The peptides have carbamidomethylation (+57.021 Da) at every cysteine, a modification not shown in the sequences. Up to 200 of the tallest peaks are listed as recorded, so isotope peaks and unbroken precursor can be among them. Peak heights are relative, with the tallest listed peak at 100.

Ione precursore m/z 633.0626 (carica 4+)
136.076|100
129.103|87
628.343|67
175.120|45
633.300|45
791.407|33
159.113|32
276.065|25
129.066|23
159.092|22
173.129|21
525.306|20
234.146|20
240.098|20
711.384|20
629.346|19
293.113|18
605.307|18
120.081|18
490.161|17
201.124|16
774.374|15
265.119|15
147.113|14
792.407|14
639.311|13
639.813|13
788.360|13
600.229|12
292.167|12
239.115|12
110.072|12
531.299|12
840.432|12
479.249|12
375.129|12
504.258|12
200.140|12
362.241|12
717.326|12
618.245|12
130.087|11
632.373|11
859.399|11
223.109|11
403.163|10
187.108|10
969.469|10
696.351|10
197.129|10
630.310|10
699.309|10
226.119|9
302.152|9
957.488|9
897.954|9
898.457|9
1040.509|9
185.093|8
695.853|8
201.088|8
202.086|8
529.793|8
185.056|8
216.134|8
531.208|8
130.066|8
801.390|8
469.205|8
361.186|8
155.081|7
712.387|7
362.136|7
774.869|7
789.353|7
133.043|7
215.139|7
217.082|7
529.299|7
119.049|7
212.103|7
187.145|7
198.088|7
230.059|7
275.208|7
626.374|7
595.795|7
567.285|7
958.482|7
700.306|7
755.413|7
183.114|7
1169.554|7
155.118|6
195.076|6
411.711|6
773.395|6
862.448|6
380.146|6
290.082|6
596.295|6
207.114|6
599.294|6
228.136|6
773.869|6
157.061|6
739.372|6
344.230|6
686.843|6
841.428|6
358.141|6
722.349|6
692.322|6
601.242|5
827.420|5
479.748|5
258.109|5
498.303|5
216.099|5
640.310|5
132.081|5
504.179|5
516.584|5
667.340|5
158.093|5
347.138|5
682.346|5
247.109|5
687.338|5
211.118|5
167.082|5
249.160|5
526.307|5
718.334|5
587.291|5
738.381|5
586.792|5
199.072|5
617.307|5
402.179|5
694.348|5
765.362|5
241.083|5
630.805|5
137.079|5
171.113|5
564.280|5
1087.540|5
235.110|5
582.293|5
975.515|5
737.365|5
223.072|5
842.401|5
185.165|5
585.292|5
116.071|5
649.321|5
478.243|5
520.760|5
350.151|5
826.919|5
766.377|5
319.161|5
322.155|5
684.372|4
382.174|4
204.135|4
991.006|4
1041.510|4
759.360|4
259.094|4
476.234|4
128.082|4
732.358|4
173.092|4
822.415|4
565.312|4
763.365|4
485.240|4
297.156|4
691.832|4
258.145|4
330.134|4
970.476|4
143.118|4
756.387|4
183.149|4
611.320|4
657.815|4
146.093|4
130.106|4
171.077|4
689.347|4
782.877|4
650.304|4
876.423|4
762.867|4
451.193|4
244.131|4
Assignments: 129.103: y_1-H2O | 130.087: y_1-NH3 | 130.106: y_1-H2O iso1 | 136.076: imm Y | 137.079: imm Y iso1 | 147.113: y_1 | 159.092: imm W | 216.134: y_2-H2O | 234.146: y_2 | 239.115: b_2-H2O | 240.098: b_2-NH3 | 258.145: internal SVA | 344.230: y_3-H2O | 362.136: internal YES-H2O | 362.241: y_3 | 380.146: internal YES | 402.179: b_3-H2O | 403.163: b_3-NH3 | 411.711: y_6-H2O++ | 476.234: y_7-H2O++ | 485.240: y_7++ | 520.760: y_8++ | 525.306: y_4 | 526.307: y_4 iso1 | 711.384: y_5 | 712.387: y_5 iso1 | 717.326: b_6-H2O | 718.334: b_6-H2O iso1 | 762.867: y_12++ | 763.365: y_12++ iso1 | 788.360: b_7-H2O | 789.353: b_7-NH3 | 822.415: y_6-H2O | 826.919: y_13++ | 827.420: y_13++ iso1 | 840.432: y_6 | 859.399: b_8-H2O | 862.448: y_14++ | 897.954: y_15++ | 898.457: y_15++ iso1 | 969.469: y_7 | 970.476: y_7 iso1 | 991.006: y_17++ | 1040.509: y_8 | 1041.510: y_8 iso1 | 1169.554: y_9
Potential peptides:
1) QQYESVAAKNLQEAEEWYKSK - 0.99
Monoisotopic mass: 2528.2183 Da
Error: +1.2 ppm
Backbone bonds with an ion: 14 of 20
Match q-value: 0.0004
Source protein: Vimentin (VIM, P08670)
Protein positions: 274-294
Species: Homo sapiens
Residues the ladder does not order: Q1-E4, S5-V6, N10-Q12

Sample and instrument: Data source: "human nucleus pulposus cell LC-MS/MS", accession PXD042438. The sample material stems from Homo sapiens. Human nucleus pulposus cells were used to immunoprecipitate endogenous TFEB in order to identify TFEB-binding proteins and check TFEB lysine methylation status in the context of intervertebral disc degeneration. The single deposited run is a processed search result of the TFEB co-immunoprecipitate. Protein digestion was performed with trypsin. Note that the data were acquired on Q Exactive with HCD fragmentation.